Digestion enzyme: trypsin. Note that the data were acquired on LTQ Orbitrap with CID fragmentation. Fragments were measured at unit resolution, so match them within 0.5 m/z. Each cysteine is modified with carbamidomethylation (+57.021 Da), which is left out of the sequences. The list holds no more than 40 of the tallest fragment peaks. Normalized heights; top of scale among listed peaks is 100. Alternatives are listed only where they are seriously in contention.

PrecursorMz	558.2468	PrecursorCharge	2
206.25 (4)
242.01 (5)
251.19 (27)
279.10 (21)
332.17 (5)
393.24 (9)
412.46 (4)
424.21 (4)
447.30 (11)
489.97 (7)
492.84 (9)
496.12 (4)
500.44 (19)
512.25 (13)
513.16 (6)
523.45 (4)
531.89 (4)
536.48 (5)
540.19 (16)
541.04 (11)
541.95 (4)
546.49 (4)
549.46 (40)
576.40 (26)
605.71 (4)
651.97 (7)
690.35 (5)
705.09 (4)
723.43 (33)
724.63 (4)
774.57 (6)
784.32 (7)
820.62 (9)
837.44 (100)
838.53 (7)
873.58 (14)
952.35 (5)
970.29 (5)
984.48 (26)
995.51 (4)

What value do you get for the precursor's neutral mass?
Applying (m/z − 1.00728) × 2 yields 1114.479 Da.

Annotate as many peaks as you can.
837.44 = y7, 549.46 = prec-H2O(2+), 723.43 = y6, 251.19 = a2, 576.40 = y5, 984.48 = y8, 279.10 = b2, 540.19 = b4, 512.25 = a4, 447.30 = y4, 393.24 = b3, 492.84 = y8(2+), 784.32 = b6, 838.53 = y7+i, 952.35 = b8-NH3, 332.17 = y3

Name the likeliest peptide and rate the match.
MFNFEDANK - confident, 99%

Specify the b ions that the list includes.
b2, b3, b4 and b6.

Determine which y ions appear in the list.
y3, y4, y5, y6, y7 and y8.

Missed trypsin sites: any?
No missed cleavages.

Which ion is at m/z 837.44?
The peak at m/z 837.44 is assigned to y7, which represents the last 7 residues (NFEDANK), charge 1+.